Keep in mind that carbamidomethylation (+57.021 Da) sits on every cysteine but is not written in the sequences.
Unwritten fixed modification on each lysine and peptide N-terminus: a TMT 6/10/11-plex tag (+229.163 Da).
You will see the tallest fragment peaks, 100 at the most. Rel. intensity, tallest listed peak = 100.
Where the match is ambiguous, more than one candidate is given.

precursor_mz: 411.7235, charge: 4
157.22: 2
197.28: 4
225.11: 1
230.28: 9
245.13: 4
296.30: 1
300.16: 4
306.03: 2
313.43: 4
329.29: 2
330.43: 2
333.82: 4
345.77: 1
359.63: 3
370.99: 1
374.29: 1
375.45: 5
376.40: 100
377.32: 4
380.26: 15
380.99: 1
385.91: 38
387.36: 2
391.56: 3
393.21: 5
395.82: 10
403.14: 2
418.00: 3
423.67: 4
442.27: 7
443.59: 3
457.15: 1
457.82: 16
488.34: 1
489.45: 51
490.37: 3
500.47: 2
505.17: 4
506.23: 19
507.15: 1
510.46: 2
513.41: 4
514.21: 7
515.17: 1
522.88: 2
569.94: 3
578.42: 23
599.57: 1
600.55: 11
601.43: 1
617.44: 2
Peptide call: M[Oxidation]EIQEIQLK and a calcium ion in place of two protons (+37.947 Da), position not fixed by the fragments [60%]; M[Oxidation]ELQEIQLK with a calcium ion in place of two protons (+37.947 Da) (unlocalised) [30%]
These differ only by I and L, which have the same mass.
Explained peaks (top candidate):
y_1	376.40
b_5++	457.82
y_2	489.45
y_2 isotope	490.37
b_2	506.23
b_2 isotope	507.15
y_6++	513.41
b_7++	578.42
y_3-NH3	600.55
y_3-NH3 isotope	601.43

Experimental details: Sample organism: Mus musculus. The sample: strain: Diversity Outbred; material: heart; mixed in run: 10 mice of ages 6, 12 and 18 months, both sexes. Peptides were generated by digestion with trypsin. Instrument = Orbitrap Fusion; fragmentation = CID. The fragment scans are low resolution (about ±0.5 m/z).